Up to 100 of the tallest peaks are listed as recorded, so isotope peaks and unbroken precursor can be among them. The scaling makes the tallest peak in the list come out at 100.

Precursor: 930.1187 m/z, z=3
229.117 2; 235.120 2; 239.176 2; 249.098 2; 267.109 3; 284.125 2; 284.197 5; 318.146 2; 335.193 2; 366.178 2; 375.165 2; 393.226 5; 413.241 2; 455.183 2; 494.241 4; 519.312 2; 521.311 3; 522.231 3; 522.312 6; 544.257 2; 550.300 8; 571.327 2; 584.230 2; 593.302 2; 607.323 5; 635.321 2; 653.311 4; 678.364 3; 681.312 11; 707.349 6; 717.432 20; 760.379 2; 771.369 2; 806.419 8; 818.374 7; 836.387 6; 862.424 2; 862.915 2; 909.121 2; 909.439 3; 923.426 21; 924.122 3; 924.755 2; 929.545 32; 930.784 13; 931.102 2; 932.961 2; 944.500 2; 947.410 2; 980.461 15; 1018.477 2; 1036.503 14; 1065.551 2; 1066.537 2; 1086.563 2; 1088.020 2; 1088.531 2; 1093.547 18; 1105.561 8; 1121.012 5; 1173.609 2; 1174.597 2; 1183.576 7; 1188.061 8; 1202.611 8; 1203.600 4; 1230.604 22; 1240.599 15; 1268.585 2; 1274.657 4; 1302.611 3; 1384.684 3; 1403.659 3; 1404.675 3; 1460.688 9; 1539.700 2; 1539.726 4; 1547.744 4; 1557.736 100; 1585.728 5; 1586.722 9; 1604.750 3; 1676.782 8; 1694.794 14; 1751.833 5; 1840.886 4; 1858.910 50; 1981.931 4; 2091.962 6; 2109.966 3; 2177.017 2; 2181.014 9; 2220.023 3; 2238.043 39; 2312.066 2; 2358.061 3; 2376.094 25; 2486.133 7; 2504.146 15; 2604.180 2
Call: none found
Observed mass: 2787.334 Da

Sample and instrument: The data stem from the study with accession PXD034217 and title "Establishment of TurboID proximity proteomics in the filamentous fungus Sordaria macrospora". Organism: Sordaria macrospora. Sample details: material: mycelium; medium: Sordaria Westergaard's medium with 50 nM biotin and 40 mg/L arginine; time: 4 days growth; treatment: biotin boost 10 µM, 30 min; extract: biotin affinity purification (Strep-Tactin). Enzyme used for proteolysis: trypsin. Acquired on Q Exactive HF. Note that fragments of known charge are reported as if singly charged.